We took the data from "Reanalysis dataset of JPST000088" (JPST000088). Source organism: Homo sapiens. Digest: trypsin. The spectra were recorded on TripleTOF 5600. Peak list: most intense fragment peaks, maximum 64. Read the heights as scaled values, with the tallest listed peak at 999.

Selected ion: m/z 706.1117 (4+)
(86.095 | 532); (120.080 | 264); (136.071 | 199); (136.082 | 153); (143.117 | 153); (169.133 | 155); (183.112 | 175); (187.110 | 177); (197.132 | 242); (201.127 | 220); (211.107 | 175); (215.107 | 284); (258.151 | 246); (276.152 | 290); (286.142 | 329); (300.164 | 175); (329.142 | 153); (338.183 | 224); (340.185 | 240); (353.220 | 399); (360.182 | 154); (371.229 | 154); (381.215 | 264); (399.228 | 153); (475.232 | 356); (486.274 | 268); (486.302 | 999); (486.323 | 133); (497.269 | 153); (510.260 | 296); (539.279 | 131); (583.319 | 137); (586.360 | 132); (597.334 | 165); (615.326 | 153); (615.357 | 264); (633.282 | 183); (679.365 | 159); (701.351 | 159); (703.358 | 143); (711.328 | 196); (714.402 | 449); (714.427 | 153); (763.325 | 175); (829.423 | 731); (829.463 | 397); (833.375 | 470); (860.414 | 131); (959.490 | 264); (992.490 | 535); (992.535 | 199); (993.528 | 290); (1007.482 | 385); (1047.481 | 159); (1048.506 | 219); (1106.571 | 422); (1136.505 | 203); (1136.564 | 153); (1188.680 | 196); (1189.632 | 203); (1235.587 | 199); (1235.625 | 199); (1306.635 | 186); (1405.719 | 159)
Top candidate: EVGIEFMDLYSHLVPVYDVEPLEK
Reliability: fairly high, 90%
Elemental formula: C131H197N27O40S; Calculated monoisotopic mass: 2820.3932 Da; Mass error: +8.7 ppm; Share of listed intensity explained: 40%; Bonds covered: 9 of 23; Species: Homo sapiens; Observed mass: 2820.418 Da
Ions assigned:
y4	486.302
y7	829.423
y8	992.490
immonium L/I	86.095
y6	714.402
b3	286.142
b5-H2O	510.260
y2	276.152
immonium F	120.080
b4-H2O	381.215
int EPL	340.185
int SHL	338.183
a2	201.127
b12^2	711.328
b2-H2O	211.107
y5-H2O	597.334
y3-H2O	371.229
y5	615.326
b4	399.228